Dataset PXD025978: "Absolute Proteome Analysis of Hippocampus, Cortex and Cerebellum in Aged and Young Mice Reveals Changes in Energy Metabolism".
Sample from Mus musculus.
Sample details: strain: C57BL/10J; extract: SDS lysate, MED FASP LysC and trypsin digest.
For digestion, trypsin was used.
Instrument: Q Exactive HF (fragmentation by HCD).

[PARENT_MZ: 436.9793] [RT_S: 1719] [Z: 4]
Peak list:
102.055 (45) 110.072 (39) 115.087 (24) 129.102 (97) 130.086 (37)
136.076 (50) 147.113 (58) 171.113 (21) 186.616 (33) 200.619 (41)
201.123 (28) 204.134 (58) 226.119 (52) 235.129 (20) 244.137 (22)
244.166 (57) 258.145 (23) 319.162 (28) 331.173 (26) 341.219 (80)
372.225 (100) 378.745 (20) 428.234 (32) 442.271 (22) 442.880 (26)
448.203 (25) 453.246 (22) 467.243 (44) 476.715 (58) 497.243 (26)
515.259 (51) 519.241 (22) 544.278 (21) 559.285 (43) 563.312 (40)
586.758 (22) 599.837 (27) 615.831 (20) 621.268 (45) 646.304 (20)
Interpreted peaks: y1-H2O 129.102, y1 147.113, y2 204.134, b5 515.259, imm E 102.055, y11(2+) 559.285, b11(2+) 563.312, y1-NH3 130.086, y3 319.162, b3 331.173, b5-H2O 497.243, y4 448.203, y5 519.241, b2 244.137, y12(2+) 615.831
Top hit: SRSPSLNRLGGTAEDGK (prob. 0.99)
Chemical formula: C70H121N25O27
Calculated mass: 1743.8864 Da
Precursor mass error: +1.0 ppm
Explained intensity: 39%
Protein: SH3 and multiple ankyrin repeat domains protein 2 (Shank2, Q80Z38)
Position in protein: 94-110
Organism: Mus musculus
Order not fixed by the main ion series: S1-R2, P4-S5, N7-G11